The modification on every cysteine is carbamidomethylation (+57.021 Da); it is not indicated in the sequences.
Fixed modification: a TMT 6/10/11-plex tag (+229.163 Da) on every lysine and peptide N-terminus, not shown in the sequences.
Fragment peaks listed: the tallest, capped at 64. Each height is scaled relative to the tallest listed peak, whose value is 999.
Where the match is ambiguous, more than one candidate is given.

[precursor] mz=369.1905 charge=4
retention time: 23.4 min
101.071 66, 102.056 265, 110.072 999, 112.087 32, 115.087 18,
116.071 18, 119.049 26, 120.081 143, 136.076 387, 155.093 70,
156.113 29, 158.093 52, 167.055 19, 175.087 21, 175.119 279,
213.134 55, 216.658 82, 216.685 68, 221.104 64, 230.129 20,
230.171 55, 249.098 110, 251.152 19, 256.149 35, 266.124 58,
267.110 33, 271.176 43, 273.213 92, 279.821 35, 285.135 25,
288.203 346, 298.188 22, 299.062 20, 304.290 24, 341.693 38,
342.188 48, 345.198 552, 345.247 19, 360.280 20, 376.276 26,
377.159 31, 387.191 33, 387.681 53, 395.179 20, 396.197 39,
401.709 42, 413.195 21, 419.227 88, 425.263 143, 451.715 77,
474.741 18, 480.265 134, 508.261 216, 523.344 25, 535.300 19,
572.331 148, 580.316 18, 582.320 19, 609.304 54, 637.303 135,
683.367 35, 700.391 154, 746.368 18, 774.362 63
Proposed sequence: DYEHQFHLR
Reliability: very high, 99%
Lower-ranked matches: none close
Theoretical neutral mass: 1472.7364 Da; Precursor mass error: -2.3 ppm; Bonds covered: 8 of 8; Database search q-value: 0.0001; Source protein: Rab GTPase-binding effector protein 1 (Rabep1, O35550); Order taken from the database: none
Explained peaks: y1 175.119, y2 288.203, y3 425.263, y3++ 213.134, y4 572.331, y5 700.391, y6++ 419.227, y6+++ 279.821, b1 345.198, b2 508.261, b3 637.303, b4 774.362, b4++ 387.681, b5++ 451.715, y1-NH3 158.093, y2-NH3 271.176, y5-NH3 683.367, y5-NH3++ 342.188, y7-H2O++ 474.741, a2 480.265, a3 609.304, a4 746.368, internal EH-H2O 249.098, internal HL 251.152, internal HQ 266.124, internal EH 267.110, internal FH 285.135, internal HQF 413.195, imm Q 101.071, imm E 102.056, imm H 110.072, imm R-NH3 112.087, imm F 120.081, imm Y 136.076, intact tag 230.171

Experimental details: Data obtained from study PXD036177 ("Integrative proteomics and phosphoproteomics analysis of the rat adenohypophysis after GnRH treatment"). This sample is of Rattus norvegicus origin. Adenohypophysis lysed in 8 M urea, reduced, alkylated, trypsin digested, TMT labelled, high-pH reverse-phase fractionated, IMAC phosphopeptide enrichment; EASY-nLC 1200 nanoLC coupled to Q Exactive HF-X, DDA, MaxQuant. Conditions of this sample: material: adenohypophysis; multiplexed conditions: negative control and GnRH (gonadorelin) treated. The protease here was trypsin. Ion dissociation was performed by HCD.